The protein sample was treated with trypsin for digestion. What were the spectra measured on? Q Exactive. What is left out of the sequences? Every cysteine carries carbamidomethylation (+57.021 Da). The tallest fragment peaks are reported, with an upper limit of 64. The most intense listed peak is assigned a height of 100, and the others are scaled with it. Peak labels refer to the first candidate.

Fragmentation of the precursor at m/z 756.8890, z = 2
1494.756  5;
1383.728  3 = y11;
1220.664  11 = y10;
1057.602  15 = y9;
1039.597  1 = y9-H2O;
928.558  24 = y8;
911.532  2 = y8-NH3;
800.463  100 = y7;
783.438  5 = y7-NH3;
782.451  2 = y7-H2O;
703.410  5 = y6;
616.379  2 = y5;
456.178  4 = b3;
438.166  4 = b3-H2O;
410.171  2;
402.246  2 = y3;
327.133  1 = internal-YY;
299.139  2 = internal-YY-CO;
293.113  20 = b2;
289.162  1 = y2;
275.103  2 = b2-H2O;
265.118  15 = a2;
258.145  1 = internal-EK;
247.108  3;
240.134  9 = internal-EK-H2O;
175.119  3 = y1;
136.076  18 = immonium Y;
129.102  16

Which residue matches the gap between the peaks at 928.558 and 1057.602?
The gap comes to 129.044. The residue that fits is glutamate (E), residue mass 129.043.

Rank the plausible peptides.
EYYEKPSTILNR
Confidence: high

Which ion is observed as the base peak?
The signal at m/z 800.463 corresponds to y7, namely the last 7 residues (PSTILNR), charge 1+.